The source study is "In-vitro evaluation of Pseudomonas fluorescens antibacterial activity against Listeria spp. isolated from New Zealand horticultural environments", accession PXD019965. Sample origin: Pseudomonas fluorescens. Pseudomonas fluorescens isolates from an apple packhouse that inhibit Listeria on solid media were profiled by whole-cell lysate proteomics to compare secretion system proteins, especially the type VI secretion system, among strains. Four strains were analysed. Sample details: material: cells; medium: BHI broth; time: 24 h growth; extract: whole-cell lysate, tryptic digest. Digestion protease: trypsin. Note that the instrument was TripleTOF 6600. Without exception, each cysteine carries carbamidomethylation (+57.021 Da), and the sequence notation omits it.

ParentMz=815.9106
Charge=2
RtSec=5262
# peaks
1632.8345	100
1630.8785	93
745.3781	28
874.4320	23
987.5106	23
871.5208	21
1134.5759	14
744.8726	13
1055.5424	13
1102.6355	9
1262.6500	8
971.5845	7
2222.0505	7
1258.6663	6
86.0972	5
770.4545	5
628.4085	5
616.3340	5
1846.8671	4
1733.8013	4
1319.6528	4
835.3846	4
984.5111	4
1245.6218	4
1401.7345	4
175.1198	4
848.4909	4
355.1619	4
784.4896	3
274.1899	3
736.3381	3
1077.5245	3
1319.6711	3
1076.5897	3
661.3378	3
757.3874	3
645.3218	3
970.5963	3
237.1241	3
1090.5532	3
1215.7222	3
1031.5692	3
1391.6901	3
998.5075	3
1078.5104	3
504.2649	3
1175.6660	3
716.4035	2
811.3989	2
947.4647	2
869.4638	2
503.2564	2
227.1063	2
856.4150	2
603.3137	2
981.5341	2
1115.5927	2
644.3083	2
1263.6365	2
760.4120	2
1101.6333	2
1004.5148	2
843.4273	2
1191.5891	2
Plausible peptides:
* AAPEQFIEELNDVR [99%]
Modified residues: none
Precursor error: +4.2 ppm
Matched intensity: 28%
Bond coverage: 11 of 13
Source protein: Uncharacterized protein (PS683_02137, A0A5E6SBQ3)
Measured neutral mass: 1629.807 Da
Residues whose order the peaks leave open: N11-D12
Fragment matches:
86.0972,Imm-L/I
175.1198,y1
274.1899,y2
355.1619,int PEQ
503.2564,y4
616.3340,y5
644.3083,b6
744.8726,y12^2+
745.3781,y6
757.3874,b7
856.4150,y7-18
874.4320,y7
987.5106,y8
1134.5759,y9
1245.6218,y10-17
1262.6500,y10
1391.6901,y11